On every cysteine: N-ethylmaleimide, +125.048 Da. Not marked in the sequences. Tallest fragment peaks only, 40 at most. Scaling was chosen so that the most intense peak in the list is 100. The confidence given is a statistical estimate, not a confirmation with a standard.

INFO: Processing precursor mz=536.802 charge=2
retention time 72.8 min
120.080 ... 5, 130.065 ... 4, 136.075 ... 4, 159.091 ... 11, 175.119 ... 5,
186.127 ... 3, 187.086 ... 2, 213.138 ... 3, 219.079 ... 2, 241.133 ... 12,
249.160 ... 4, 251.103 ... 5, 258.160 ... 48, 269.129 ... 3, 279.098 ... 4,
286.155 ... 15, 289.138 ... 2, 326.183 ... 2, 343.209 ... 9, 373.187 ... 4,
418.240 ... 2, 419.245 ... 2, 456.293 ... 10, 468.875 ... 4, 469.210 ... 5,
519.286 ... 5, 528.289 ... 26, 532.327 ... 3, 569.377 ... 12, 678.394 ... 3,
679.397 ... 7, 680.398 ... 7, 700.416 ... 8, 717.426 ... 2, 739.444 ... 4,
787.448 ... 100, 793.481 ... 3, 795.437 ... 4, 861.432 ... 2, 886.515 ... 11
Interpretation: WVSMLLPAR
Posterior probability: 0.99
Alternatives: none found
Theoretical neutral mass: 1071.5899 Da | Bond coverage: 7 of 8 | Residues the ladder does not order: P7-A8
Peaks accounted for:
mz,ion
159.091,immonium W
175.119,y1
219.079,internal SM
258.160,a2
286.155,b2
326.183,y3-NH3
343.209,y3
373.187,b3
456.293,y4
528.289,p-NH3^2
569.377,y5
700.416,y6
787.448,y7
886.515,y8

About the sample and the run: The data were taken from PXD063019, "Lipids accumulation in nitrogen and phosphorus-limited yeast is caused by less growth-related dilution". The study's record names Yarrowia lipolytica and Rhodotorula toruloides. Recorded for this sample: strain: IFO0880; material: cells; method: label-free data-dependent acquisition, Orbitrap Fusion Lumos. The proteins had been digested by trypsin. Spectra were acquired by HCD fragmentation.